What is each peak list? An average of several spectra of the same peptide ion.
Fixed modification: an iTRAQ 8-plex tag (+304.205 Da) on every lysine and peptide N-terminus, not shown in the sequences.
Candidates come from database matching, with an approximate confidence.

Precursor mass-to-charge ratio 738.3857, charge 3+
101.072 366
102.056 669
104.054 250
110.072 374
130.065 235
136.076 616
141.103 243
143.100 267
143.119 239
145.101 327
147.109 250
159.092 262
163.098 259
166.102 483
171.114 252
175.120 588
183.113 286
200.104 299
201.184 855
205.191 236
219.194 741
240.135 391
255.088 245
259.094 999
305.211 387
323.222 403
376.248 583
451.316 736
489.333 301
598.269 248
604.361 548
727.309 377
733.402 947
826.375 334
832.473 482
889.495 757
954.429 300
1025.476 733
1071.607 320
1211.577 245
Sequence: AIDEVGLSVAQVEEMYR (secure)
Modified residues: only the fixed ones
Formula: C89[13C]7H157N24[15N]O32S
Cleavages seen: 13 of 16
Protein: Respiratory nitrate reductase 2 beta chain (narY, P19318)
Protein positions: 429-445
Taxon: Escherichia coli
Residues the ladder does not order: S8-V9, E14-Y16
What each peak is: [(175.12, "y1 +R"), (598.27, "y4 +EMY"), (727.31, "y5 +E"), (826.38, "y6 +V"), (954.43, "y7 +Q"), (1025.48, "y8 +A"), (1211.58, "y10 +SV"), (376.25, "b1 +A"), (489.33, "b2 +I"), (604.36, "b3 +D"), (733.40, "b4 +E"), (832.47, "b5 +V"), (889.50, "b6 +G"), (1071.61, "b8-18"), (143.12, "int GL-28"), (171.11, "int GL"), (200.10, "int AQ"), (259.09, "int EE"), (101.07, "immonium Q"), (102.06, "immonium E"), (104.05, "immonium M"), (136.08, "immonium Y"), (305.21, "tag ion")]

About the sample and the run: Species: Escherichia coli. Precursor fragmentation: HCD.